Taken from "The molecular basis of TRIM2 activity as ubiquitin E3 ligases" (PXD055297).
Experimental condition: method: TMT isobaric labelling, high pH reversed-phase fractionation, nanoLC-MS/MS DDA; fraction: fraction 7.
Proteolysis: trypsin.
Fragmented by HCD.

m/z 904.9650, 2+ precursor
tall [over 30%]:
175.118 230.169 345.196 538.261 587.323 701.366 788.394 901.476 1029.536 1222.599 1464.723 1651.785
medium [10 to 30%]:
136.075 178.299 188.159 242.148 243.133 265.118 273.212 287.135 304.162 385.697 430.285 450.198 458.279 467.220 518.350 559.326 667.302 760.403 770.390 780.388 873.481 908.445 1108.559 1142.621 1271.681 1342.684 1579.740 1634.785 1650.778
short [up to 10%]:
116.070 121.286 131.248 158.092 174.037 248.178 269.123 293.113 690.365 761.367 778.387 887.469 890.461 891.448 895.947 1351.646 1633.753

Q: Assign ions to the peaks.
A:
- 175.118: y1
- 304.162: y2
- 467.220: y3
- 538.261: y4
- 667.302: y5
- 780.388: y6
- 908.445: y7
- 1108.559: y9
- 1222.599: y10
- 1351.646: y11
- 1464.723: y12
- 345.196: b1
- 458.279: b2
- 587.323: b3
- 701.366: b4
- 788.394: b5
- 901.476: b6
- 1029.536: b7
- 1142.621: b8
- 1271.681: b9
- 1342.684: b10
- 1634.785: b12
- 158.092: y1-NH3
- 287.135: y2-NH3
- 450.198: y3-NH3
- 770.390: b5-H2O
- 430.285: a2
- 559.326: a3
- 760.403: a5
- 873.481: a6
- 895.947: precursor-H2O^2
- 242.148: LQ internal
- 243.133: LE internal
- 265.118: YE-CO internal
- 293.113: YE internal
- 136.075: Imm-Y
- 230.169: tag ion

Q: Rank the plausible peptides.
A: [TMT6plex]-DLENSLQIEAYER
ID confidence: 99%